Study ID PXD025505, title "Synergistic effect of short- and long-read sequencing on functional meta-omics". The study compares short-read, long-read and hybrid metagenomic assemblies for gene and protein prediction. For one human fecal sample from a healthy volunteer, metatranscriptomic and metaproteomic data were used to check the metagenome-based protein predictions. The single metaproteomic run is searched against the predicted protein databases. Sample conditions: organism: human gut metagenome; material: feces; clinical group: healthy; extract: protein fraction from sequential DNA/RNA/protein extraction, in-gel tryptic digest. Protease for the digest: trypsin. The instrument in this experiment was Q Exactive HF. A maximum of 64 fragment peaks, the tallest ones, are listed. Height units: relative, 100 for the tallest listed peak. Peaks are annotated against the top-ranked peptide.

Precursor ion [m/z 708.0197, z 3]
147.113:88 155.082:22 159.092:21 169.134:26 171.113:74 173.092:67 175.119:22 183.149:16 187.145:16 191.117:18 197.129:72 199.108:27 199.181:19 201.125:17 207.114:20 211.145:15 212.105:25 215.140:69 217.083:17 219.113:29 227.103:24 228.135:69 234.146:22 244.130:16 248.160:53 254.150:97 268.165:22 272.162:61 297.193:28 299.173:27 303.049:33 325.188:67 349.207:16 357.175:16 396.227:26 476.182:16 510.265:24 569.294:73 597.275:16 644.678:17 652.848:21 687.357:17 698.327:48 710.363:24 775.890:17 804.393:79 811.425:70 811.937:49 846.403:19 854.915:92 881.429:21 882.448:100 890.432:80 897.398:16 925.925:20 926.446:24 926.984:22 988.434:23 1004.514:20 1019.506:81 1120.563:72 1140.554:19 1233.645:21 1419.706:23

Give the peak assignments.
147.113 y1 +K, 248.160 y2 +T, 349.207 y3 +T, 569.294 y5 +GY, 698.327 y6 +E, 811.425 y7 +I, 882.448 y8 +A, 1019.506 y9 +H, 510.265 y9++, 1120.563 y10 +T, 1233.645 y11 +L, 652.848 y12++ +A, 1419.706 y13 +D, 710.363 y13++, 775.890 y14++ +M, 804.393 y15++ +G, 854.915 y16++ +T, 890.432 y17++ +A, 171.113 b2 +GL, 272.162 b3 +T, 846.403 y16-NH3++, 881.429 y17-H2O++, 254.150 b3-H2O, 325.188 b4-H2O, 396.227 b5-H2O, 155.082 internal-TA-H2O, 173.092 internal-TA, 187.145 internal-LT-CO, 197.129 internal-LT-H2O, 215.140 internal-LT, 244.130 internal-TAA

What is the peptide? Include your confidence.
GLTAATGMDALTHAIEGYTTK
Conf.: secure
Could also be: none close

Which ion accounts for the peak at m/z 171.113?
The identity of the m/z 171.113 peak is b2: the first 2 residues (GL), charge 1+.

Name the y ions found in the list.
y1, y2, y3, y5, y6, y7, y8, y9, y10, y11, y12, y13, y14, y15, y16 and y17.

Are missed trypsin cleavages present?
No, none.

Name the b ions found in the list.
b2 and b3.